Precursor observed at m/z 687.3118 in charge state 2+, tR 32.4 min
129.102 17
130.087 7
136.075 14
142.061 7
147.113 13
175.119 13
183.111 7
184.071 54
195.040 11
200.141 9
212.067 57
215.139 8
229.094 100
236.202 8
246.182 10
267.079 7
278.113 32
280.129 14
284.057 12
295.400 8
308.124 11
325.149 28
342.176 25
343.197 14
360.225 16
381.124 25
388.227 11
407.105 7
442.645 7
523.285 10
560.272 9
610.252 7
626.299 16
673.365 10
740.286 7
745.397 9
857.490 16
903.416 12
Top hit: NNLENYCYNVK
How sure: 0.99
Other candidates: none close
PTMs: none; Molecular formula: C59H88N16O20S; Calculated monoisotopic mass: 1372.6082 Da; Mass error: +0.7 ppm; Explained intensity: 62%; Bond coverage: 8 of 10; Protein match: Heat shock 70 kDa protein PPF203 (P12078); Location: 140-150; Observed mass: 1372.609 Da
Fragment ions: y1 +K = 147.113, y2 +V = 246.182, y3 +N = 360.225, y4 +Y = 523.285, y5 +C = 626.299, y7 +NY = 903.416, b2 +NN = 229.094, b3 +L = 342.176, y1-H2O = 129.102, y1-NH3 = 130.087, y3-NH3 = 343.197, b2-NH3 = 212.067, b3-NH3 = 325.149, internal-YC = 267.079, internal-NY = 278.113, internal-NYC = 381.124, immonium Y = 136.075

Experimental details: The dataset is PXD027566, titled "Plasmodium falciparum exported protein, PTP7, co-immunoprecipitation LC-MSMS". Taxon: Plasmodium falciparum 3D7. Recorded for this sample: material: infected red blood cells, mid-trophozoite stage; genotype: PTP7-GFP endogenous tag; treatment: GFP-Trap pull-down of PTP7-GFP; time: mid-trophozoite stage; medium: RPMI 1640 with human serum and AlbuMAX II, human red blood cells; extract: co-immunoprecipitation eluate (GFP-Trap). Digestion enzyme: trypsin. Instrument used: Q Exactive HF.